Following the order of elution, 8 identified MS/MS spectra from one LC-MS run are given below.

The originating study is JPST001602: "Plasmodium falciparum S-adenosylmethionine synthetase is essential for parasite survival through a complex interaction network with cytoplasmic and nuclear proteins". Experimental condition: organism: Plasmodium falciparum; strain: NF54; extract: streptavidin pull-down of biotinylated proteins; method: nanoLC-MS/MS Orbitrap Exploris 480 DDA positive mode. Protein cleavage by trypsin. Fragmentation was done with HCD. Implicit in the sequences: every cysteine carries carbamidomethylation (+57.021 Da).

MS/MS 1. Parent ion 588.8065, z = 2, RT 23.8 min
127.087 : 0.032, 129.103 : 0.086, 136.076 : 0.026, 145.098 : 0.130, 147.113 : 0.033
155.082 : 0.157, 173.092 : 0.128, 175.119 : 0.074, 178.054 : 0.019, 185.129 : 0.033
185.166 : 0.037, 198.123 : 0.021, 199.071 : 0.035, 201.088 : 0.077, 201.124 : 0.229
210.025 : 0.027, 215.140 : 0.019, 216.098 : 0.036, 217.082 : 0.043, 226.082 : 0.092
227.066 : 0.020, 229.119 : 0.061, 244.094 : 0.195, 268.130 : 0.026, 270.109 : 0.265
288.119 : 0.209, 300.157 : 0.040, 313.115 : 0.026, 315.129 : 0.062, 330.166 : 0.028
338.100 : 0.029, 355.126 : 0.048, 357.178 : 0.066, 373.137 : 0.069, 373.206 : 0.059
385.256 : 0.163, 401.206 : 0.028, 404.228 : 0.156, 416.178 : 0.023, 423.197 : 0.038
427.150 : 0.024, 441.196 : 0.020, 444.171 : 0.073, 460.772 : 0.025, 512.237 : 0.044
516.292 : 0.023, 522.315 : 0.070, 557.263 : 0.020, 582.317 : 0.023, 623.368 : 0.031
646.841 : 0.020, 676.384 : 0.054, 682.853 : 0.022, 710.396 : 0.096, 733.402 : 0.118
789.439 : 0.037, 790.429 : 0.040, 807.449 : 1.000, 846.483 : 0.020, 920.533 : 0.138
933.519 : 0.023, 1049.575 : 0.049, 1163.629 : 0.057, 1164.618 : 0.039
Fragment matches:
- imm. Y, 136.076
- y1, 175.119
- a2, 216.098
- b2-18, 226.082
- b2-17, 227.066
- b2, 244.094
- b3-18, 313.115
- y6, 676.384
- y7, 733.402
- y8, 846.483
- y9, 933.519
Match: ENSIGPGIAYR
Estimated probability: 90%
Close rivals: n/a
Calculated monoisotopic mass: 1175.5935 Da
Precursor error: +4.2 ppm
Share of listed intensity explained: 14%
Bonds covered: 5 of 10
Observed mass: 1175.598 Da
Probable co-eluting peptide: ATDIAENELPSTHPIR (3+), giving b2 173.092, b3 288.119, y3 385.256, b4 401.206, y4 522.315, y5 623.368, y6 710.396, y7 807.449, y8 920.533, y9 1049.575

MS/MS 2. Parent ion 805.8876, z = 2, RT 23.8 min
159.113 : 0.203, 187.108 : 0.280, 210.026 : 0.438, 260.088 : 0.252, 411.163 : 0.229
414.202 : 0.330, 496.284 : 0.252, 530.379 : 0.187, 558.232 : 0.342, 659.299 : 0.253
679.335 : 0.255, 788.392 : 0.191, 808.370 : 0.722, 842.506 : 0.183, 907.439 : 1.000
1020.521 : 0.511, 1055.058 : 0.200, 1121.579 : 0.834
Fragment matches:
- a2, 159.113
- b2, 187.108
- SDG internal, 260.088
- y6, 679.335
- y7, 808.370
- y8, 907.439
- y9, 1020.521
- y10, 1121.579
Match: VSDGMTLVETNSETK
Estimated probability: 90%
Close rivals: n/a
Calculated monoisotopic mass: 1609.7505 Da
Precursor error: +6.3 ppm
Share of listed intensity explained: 61%
Bonds covered: 6 of 14
Observed mass: 1609.761 Da

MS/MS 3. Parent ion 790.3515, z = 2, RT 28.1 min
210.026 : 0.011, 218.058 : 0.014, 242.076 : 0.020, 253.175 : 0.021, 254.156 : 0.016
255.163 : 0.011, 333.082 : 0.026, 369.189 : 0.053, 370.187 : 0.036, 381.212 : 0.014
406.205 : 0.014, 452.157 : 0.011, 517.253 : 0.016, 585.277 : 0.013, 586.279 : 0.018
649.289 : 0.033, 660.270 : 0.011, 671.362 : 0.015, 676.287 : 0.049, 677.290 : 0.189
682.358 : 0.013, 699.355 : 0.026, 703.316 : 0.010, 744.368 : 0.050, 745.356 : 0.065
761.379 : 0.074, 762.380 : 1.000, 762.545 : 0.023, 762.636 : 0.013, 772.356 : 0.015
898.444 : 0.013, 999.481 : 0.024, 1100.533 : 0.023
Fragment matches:
- b2, 218.058
- b3, 333.082
- y3, 381.212
- y7^2, 406.205
- y6, 682.358
- y8, 898.444
- y9, 999.481
- y10, 1100.533
Match: GCDFTTSESTIFSK
Estimated probability: 90%
Close rivals: n/a
Calculated monoisotopic mass: 1578.6872 Da
Precursor error: +0.8 ppm
Share of listed intensity explained: 7%
Bonds covered: 8 of 13
Observed mass: 1578.688 Da

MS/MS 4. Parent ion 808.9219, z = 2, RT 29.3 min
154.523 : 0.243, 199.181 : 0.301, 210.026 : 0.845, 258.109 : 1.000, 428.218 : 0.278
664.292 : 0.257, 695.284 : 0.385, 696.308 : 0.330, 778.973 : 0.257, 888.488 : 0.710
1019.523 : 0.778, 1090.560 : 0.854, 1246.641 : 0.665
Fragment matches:
- b3, 258.109
- b5, 428.218
- y9, 888.488
- y10, 1019.523
- y11, 1090.560
- y13, 1246.641
Match: AADIGVAMGINGTEVAK
Estimated probability: 90%
Close rivals: n/a
Calculated monoisotopic mass: 1615.8240 Da
Precursor error: +3.3 ppm
Share of listed intensity explained: 62%
Bonds covered: 6 of 16
Observed mass: 1615.829 Da

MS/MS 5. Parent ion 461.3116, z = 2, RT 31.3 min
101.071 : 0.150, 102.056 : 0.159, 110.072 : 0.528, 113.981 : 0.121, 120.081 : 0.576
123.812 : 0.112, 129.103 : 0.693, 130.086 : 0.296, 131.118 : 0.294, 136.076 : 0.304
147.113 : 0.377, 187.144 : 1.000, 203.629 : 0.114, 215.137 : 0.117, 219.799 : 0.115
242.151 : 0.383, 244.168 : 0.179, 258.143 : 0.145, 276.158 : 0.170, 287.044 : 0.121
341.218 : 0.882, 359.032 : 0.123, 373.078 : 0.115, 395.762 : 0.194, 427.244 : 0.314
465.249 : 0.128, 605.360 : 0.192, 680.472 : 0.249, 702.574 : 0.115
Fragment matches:
- imm. Q, 101.071
- y1-18, 129.103
- y1-17, 130.086
- y1, 147.113
- b2, 242.151
- y2, 244.168
- y3, 341.218
- y6, 680.472
Match: IQILLPPK
Estimated probability: 99%
Close rivals: n/a
Calculated monoisotopic mass: 920.6059 Da
Precursor error: +3.0 ppm
Share of listed intensity explained: 39%
Bonds covered: 4 of 7
Observed mass: 920.609 Da

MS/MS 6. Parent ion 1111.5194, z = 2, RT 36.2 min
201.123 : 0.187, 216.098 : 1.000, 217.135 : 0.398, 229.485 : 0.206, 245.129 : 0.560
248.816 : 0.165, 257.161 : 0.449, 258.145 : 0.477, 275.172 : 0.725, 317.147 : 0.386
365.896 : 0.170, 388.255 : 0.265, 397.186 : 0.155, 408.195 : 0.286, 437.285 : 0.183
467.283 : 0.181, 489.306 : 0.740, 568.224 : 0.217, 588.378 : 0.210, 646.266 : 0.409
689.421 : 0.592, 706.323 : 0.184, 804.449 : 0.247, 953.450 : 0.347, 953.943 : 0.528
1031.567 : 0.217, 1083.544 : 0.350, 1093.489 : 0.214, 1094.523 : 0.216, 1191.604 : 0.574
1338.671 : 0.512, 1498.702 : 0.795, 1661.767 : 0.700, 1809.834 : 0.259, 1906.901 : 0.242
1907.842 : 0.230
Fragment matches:
- TV internal, 201.123
- b2, 216.098
- PF-28 internal, 217.135
- PF internal, 245.129
- y2-18, 257.161
- y2-17, 258.145
- y2, 275.172
- b3, 317.147
- y3, 388.255
- PFY internal, 408.195
- y4, 489.306
- PFYC internal, 568.224
- y5, 588.378
- y6, 689.421
- b6-18, 706.323
- y7, 804.449
- y15^2, 953.450
- y15^2 isotope, 953.943
- y9, 1031.567
- y10, 1191.604
- y11, 1338.671
- y12, 1498.702
- y13, 1661.767
Match: TNTPFYCFCNLDTVTIQK
Estimated probability: 99%
Close rivals: n/a
Calculated monoisotopic mass: 2221.0184 Da
Precursor error: +2.6 ppm
Share of listed intensity explained: 78%
Bonds covered: 13 of 17
Observed mass: 2221.024 Da

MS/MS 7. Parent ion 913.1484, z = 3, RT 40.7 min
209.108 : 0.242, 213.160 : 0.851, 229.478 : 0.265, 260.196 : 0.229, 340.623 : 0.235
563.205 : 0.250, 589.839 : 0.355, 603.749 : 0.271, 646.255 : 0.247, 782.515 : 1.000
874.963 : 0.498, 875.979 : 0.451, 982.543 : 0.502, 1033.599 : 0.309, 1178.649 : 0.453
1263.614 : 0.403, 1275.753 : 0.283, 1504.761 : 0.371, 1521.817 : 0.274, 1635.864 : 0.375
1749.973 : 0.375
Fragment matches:
- b2, 213.160
- y2, 260.196
- y7, 782.515
- y15^2, 874.963
- y9, 1033.599
- y11, 1275.753
- y13-17, 1504.761
- y13, 1521.817
- y14, 1635.864
Match: IVSSDCITILNDMEINHPVVNILK
Estimated probability: 90%
Close rivals: n/a
Calculated monoisotopic mass: 2736.4190 Da
Precursor error: +1.6 ppm
Share of listed intensity explained: 51%
Bonds covered: 8 of 23
Observed mass: 2736.423 Da

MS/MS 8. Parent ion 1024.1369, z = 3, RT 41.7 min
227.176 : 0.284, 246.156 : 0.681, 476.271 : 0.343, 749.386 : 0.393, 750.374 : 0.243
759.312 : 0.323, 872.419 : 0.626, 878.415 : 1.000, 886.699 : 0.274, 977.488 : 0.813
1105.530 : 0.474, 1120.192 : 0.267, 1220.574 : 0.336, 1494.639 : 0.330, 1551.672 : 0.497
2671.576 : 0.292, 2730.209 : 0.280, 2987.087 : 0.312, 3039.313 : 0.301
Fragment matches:
- b2, 227.176
- y2, 246.156
- y4, 476.271
- y6, 749.386
- b7, 872.419
- y7, 878.415
- y8, 977.488
- y10, 1220.574
- y12, 1494.639
- y13, 1551.672
Match: ILDQCLELQMFQGNCDQVESWMVAR
Estimated probability: 90%
Close rivals: n/a
Calculated monoisotopic mass: 3069.3817 Da
Precursor error: +2.3 ppm
Share of listed intensity explained: 66%
Bonds covered: 10 of 24
Observed mass: 3069.389 Da